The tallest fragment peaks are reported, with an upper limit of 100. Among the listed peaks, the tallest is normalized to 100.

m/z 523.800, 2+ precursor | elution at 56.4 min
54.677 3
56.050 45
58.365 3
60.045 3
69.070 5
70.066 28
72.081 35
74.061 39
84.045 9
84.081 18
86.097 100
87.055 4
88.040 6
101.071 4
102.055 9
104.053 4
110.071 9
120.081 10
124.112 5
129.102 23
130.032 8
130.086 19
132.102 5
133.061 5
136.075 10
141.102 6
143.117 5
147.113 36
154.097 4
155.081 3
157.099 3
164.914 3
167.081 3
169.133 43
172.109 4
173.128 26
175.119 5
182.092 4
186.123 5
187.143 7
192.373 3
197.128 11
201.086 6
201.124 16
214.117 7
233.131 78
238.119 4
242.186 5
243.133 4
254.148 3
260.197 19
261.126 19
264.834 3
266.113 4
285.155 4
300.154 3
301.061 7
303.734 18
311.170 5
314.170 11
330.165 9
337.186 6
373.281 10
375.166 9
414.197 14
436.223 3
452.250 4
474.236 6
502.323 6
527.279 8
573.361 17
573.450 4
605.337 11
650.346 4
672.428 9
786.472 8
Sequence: M[+15.9949]LNVAEIIK
Confidence: confident, 99%
Modifications: oxidation on M1
Explained intensity: 56%
Bond coverage: 7 of 8
Organism: Fructobacillus tropaeoli
Precursor neutral mass: 1045.585 Da
Residues whose order the peaks leave open: M1-L2
Annotated peaks: y1 (147.113); y2 (260.197); y3 (373.281); y4 (502.323); y5 (573.361); y6 (672.428); y7 (786.472); b2 (261.126); b3 (375.166); b4 (474.236); y1-H2O (129.102); y1-NH3 (130.086); y2-H2O (242.186); b2-CH4SO (197.128); b3-CH4SO (311.170); a2 (233.131); int(NV-CO) (186.123); int(AE) (201.086); int(NV) (214.117); int(EI) (243.133); int(NVA) (285.155); int(VAE) (300.154); int(AEI) (314.170); int(NVAE) (414.197); Imm-V (72.081); Imm-E-H2O (84.045); Imm-K-NH3 (84.081); Imm-L/I (86.097); Imm-N (87.055); Imm-E (102.055); Imm-M (104.053)

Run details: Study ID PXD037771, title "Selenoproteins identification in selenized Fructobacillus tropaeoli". Sampled organism(s): Fructobacillus tropaeoli. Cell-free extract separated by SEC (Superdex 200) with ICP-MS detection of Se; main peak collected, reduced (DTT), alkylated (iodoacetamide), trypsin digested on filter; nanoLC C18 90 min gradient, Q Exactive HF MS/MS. The sample: strain: CRL 2034; material: cell-free extract; medium: MRSf; time: 24 h growth; extract: size-exclusion chromatography selenium peak fraction, trypsin digest. The proteins had been digested by trypsin. How were the spectra acquired? On Q Exactive HF, using HCD.